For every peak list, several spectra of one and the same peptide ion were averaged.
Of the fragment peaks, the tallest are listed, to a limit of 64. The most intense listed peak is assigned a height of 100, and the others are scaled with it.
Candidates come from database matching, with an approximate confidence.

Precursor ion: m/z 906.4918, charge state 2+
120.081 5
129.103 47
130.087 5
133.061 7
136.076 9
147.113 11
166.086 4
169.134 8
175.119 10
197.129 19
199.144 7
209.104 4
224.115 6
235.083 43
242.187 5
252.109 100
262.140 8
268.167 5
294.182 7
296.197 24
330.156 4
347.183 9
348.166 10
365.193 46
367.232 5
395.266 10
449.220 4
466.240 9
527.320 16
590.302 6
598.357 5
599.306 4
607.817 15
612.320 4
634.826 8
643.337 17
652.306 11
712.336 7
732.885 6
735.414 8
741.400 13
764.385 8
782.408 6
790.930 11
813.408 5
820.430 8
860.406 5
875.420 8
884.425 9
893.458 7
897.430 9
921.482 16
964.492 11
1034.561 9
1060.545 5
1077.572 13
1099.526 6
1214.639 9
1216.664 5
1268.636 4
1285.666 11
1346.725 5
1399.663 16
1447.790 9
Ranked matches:
#1 NHLTGEIQALHAPVVVN (prob. 99%)
Calculated mass: 1810.9690 Da
Ion assignments: 133.061 -> y1, 527.320 -> y5, 598.357 -> y6, 735.414 -> y7, 1447.790 -> y14, 252.109 -> b2, 365.193 -> b3, 466.240 -> b4, 652.306 -> b6, 893.458 -> b8, 964.492 -> b9, 1077.572 -> b10, 1214.639 -> b11, 607.817 -> b11^2+, 1285.666 -> b12, 643.337 -> b12^2+, 741.400 -> b14^2+, 790.930 -> b15^2+, 235.083 -> b2-NH3, 347.183 -> b3-H2O, 348.166 -> b3-NH3, 449.220 -> b4-NH3, 1060.545 -> b10-NH3, 599.306 -> b11-NH3^2+, 1268.636 -> b12-NH3, 634.826 -> b12-NH3^2+, 732.885 -> b14-NH3^2+, 224.115 -> a2, 169.134 -> internal PV-CO, 197.129 -> internal PV, 199.144 -> internal VV, 209.104 -> internal HA, 268.167 -> internal APV, 296.197 -> internal PVV, 367.232 -> internal APVV, 395.266 -> internal PVVV

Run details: Species: Escherichia coli. Fragmentation technique: HCD.